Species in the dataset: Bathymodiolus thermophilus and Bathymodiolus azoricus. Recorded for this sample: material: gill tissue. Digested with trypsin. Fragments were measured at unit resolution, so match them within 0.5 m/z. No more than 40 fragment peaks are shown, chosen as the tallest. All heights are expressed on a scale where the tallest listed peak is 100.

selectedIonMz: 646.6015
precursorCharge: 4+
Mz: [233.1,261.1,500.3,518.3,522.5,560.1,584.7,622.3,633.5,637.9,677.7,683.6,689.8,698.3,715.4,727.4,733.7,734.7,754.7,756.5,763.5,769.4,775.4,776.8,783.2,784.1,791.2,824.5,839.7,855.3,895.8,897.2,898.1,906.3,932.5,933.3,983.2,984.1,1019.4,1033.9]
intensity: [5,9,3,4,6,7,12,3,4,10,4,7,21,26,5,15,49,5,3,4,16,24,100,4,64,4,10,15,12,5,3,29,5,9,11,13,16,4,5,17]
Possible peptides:
1) LFGSITTADIVANLAELGHEVEKR (very high)
Modifications: none | Formula: C114H187N31O37 | Precursor mass error: +2.5 ppm | Intensity explained: 68% | Cleavages seen: 10 of 23 | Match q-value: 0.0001 | Neutral mass: 2582.377 Da
Annotation: {"233.1": "a2", "261.1": "b2", "500.3": "b5-18", "518.3": "b5", "522.5": "y14^3", "584.7": "y10^2", "698.3": "y12^2", "733.7": "y13^2", "775.4": "y22^3", "783.2": "y14^2", "791.2": "b8", "839.7": "y15^2", "897.2": "y16^2", "906.3": "b9", "932.5": "y17^2", "983.2": "y18^2", "1019.4": "b10", "1033.9": "y19^2"}